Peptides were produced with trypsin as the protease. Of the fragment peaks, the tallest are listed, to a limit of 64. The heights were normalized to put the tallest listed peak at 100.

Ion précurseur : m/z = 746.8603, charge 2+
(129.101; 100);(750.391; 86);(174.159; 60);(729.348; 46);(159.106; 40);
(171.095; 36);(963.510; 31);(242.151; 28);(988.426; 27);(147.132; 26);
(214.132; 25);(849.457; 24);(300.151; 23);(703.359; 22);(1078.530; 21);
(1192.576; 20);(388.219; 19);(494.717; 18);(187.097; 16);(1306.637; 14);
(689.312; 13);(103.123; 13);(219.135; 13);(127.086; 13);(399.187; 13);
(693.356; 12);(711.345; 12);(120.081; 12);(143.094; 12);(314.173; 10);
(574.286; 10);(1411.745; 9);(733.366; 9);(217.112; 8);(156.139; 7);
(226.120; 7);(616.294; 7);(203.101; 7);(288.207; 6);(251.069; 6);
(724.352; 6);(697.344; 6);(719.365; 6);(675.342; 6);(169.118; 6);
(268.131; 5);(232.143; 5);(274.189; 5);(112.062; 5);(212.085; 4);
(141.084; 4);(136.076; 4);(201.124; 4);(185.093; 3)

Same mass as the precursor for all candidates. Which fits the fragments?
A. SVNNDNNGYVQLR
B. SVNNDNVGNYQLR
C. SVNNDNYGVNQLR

The peptide is SVNNDNVGNYQLR (B). Totals of matched b and y ions: 7 for A, 9 for B and 7 for C.

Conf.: 99%
Annotated peaks:
288.207	y(2)
693.356	y(5)
750.391	y(6)
849.457	y(7)
963.510	y(8)
1078.530	y(9)
1192.576	y(10)
1306.637	y(11)
703.359	y(12)^2
733.366	y(6)-17
136.076	imm. Y